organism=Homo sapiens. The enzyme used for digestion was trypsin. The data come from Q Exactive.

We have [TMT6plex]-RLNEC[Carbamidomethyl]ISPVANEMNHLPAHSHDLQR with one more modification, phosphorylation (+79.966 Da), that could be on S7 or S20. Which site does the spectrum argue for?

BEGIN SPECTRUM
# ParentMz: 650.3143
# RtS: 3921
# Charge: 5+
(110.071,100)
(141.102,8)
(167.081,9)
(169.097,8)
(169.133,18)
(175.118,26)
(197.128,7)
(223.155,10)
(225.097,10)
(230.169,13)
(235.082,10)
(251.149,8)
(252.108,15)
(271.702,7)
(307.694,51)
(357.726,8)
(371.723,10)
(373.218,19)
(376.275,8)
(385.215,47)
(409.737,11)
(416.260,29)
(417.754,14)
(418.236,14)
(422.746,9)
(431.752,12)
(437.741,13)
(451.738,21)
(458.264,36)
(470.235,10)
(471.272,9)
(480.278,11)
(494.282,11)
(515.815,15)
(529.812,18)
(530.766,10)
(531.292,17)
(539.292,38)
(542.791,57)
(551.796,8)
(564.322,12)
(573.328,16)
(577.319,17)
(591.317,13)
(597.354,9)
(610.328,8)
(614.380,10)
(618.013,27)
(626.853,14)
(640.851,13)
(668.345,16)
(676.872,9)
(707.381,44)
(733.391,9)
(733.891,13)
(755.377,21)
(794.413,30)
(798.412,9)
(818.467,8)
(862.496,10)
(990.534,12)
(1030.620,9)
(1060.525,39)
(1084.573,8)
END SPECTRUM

The modification is placed on S7, which gives [TMT6plex]-RLNEC[Carbamidomethyl]IS[Phospho]PVANEMNHLPAHSHDLQR. Fits S7, not S20: y9 2+ at 530.766, y6 at 755.377 and y9 at 1060.525.

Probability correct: 0.99
Interpreted peaks: {"y1 +R": 175.118, "y3 +LQ": 416.260, "y4 +D": 531.292, "y5 +H": 668.345, "y6 +S": 755.377, "y9 +PAH": 1060.525, "y9 2+": 530.766, "b4 2+": 371.723, "b5 2+ +C[Carbamidomethyl]": 451.738, "b7-H3PO4": 1084.573, "b7-H3PO4 2+": 542.791, "b8-H3PO4 2+": 591.317, "b9-H3PO4 2+": 640.851, "b11-H3PO4 2+": 733.391, "imm(H)": 110.071, "cleaved tag": 230.169, "b11-H3PO4 2+ isotope": 733.891}